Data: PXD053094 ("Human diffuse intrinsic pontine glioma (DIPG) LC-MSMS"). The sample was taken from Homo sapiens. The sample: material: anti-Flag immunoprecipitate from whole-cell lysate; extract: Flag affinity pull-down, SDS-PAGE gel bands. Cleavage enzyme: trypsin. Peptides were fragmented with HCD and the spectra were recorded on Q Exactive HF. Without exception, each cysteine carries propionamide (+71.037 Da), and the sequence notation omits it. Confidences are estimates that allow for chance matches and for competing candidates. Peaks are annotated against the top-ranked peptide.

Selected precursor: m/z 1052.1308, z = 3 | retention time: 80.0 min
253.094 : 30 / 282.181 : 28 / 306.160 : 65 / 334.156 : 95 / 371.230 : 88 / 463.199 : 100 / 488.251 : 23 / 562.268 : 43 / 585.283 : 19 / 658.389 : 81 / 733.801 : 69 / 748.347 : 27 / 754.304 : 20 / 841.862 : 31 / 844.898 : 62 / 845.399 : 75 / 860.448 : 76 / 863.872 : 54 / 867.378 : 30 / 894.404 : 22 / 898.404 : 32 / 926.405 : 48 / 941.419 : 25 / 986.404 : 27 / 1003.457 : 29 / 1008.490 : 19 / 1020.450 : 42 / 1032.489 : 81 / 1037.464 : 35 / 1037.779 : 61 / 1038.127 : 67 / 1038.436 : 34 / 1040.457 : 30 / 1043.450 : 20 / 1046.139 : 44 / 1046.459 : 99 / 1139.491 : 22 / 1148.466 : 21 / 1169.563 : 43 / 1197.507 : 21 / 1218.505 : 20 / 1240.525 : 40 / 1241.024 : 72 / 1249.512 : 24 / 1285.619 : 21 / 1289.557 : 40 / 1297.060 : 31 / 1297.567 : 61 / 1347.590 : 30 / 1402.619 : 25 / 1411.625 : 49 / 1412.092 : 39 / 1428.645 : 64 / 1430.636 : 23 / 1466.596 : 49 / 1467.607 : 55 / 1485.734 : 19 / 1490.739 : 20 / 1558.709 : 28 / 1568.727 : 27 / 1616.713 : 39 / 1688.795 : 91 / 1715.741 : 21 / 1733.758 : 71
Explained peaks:
ion	m/z
y5	658.389
y7	860.448
y9	1032.489
y10	1169.563
y10^2	585.283
y15	1688.795
y15^2	844.898
y20^2	1139.491
y22^2	1240.525
y23^2	1297.060
b2	334.156
b3	463.199
b4	562.268
b12	1466.596
b12^2	733.801
y25-NH3^2	1402.619
a2	306.160
prec-NH3^3	1046.459
y15^2 13C	845.399
y22^2 13C	1241.024
y23^2 13C	1297.567
b12 13C	1467.607
Interpretation: FWEVISDEHGIDPTGTYHGDSDLQLER with a calcium ion in place of two protons (+37.947 Da); the site is not settled
Confidence in the match: possible, 40%
Precursor neutral mass: 3153.371 Da